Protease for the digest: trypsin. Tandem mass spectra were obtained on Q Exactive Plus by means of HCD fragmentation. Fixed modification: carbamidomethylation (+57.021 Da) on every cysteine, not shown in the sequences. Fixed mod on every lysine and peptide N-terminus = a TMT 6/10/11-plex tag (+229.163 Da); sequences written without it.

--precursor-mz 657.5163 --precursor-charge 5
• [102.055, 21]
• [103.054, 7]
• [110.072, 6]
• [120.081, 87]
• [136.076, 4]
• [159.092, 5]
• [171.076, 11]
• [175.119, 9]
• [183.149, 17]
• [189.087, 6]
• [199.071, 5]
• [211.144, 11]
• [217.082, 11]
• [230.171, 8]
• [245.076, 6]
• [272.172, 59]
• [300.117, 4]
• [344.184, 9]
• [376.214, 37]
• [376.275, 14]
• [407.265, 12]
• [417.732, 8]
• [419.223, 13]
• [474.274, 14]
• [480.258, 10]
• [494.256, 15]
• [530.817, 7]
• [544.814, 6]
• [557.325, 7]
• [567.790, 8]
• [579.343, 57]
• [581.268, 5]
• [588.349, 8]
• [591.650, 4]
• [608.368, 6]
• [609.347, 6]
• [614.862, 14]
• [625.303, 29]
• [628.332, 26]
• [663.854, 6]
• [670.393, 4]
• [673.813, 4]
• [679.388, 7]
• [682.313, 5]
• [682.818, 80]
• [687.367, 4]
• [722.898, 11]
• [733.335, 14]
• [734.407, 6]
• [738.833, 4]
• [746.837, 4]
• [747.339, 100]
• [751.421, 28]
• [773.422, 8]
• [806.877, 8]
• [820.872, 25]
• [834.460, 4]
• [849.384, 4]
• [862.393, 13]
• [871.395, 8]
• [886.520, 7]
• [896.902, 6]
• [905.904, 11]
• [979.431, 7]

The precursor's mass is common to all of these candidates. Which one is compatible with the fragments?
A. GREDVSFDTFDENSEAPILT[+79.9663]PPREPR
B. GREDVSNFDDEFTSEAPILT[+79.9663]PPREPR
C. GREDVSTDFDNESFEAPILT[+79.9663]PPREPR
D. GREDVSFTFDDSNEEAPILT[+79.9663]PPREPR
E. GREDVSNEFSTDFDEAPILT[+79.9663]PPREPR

B fits best.

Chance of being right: 99%
Ions assigned: immonium E 102.06; immonium F 120.08; internal TS-H2O 171.08; y1 175.12; internal PI-CO 183.15; internal TS 189.09; internal SE-H2O 199.07; internal PI 211.14; internal SE 217.08; cleaved tag 230.17; internal ED 245.08; y2 272.17; b4 2+ 344.18; y6 2+ 376.21; y7-H3PO4 2+ 417.73; y10 3+ 419.22; y8-H3PO4 2+ 474.27; internal PPRE 480.26; b7 2+ 494.26; y9-H3PO4 2+ 530.82; b8 2+ 567.79; y10-H3PO4 2+ 579.34; y11-H3PO4 2+ 614.86; b9 2+ 625.30; y10 2+ 628.33; y11 2+ 663.85; b10-H2O 2+ 673.81; y12-H3PO4 2+ 679.39; b10 2+ 682.82; b4 687.37; y13-H3PO4 2+ 722.90; b11-NH3 2+ 738.83; b11 2+ 747.34; y6 751.42; y14-H3PO4 2+ 773.42; b12 2+ 820.87; y7-H3PO4 834.46; b13-H2O 2+ 862.39; b13 2+ 871.40; b14-H2O 2+ 905.90; b15 2+ 979.43